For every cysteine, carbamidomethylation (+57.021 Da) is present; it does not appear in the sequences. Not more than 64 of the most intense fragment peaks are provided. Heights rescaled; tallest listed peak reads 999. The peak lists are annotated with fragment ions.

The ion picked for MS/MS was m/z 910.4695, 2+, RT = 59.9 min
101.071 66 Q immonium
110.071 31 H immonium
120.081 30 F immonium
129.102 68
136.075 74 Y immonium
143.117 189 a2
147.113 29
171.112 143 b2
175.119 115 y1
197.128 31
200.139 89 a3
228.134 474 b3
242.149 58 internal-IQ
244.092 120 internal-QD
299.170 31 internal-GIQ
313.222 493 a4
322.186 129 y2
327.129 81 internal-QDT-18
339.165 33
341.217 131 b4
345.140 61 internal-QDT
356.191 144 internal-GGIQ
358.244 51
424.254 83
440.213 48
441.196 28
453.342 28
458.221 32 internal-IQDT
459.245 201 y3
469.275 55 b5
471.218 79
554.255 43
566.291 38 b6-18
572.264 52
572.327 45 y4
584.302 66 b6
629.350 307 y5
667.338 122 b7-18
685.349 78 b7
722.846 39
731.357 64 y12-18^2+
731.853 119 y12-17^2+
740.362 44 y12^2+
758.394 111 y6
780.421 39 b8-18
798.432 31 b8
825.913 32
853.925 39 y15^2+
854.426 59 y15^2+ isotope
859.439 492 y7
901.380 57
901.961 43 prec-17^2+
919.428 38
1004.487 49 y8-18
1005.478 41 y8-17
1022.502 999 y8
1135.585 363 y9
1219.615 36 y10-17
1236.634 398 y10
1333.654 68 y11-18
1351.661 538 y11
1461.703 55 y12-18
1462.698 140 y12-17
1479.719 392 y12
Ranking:
* IGGIQDTIYTEGLHFR (0.99)
Monoisotopic mass: 1818.9264 Da | Precursor mass error: -1.1 ppm | Backbone bonds with an ion: 15 of 15 | Source protein: Prohibitin (LOC116300145, A0A6P8IE11) | Position in protein: 55-70 | Order taken from the database: none

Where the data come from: The sample material stems from Actinia fragacea. The enzyme used for digestion was trypsin. Note that the instrument was Q Exactive HF.